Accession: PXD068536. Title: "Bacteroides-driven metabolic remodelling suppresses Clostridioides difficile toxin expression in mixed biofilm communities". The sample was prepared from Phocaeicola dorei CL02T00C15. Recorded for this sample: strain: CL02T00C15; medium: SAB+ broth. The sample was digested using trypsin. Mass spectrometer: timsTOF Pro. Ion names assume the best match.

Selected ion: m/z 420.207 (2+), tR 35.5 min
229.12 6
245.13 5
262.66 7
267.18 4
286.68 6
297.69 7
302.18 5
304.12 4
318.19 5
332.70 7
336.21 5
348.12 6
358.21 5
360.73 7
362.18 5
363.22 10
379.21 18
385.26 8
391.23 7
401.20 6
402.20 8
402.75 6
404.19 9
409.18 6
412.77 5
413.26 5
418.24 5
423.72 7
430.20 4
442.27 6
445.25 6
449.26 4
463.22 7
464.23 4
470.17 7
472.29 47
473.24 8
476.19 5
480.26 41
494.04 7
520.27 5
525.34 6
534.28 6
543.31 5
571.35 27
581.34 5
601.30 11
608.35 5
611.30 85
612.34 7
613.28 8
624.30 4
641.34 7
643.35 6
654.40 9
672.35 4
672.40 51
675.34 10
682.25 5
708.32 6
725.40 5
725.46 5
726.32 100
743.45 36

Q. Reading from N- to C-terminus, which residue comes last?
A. R (arginine).

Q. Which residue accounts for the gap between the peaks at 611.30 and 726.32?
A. The spacing comes out at 115.02. That corresponds to aspartate (D), residue mass 115.03.

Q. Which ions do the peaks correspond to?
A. y6 (726.32), y5 (611.30), y4 (480.26), y3 (379.21), y4-NH3 (463.22), y6-H2O (708.32), b2 (229.12), int DMT (348.12), y3-NH3 (362.18)

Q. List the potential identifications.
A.
* IDMTGFR | very strong

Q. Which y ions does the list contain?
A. y3, y4, y5 and y6.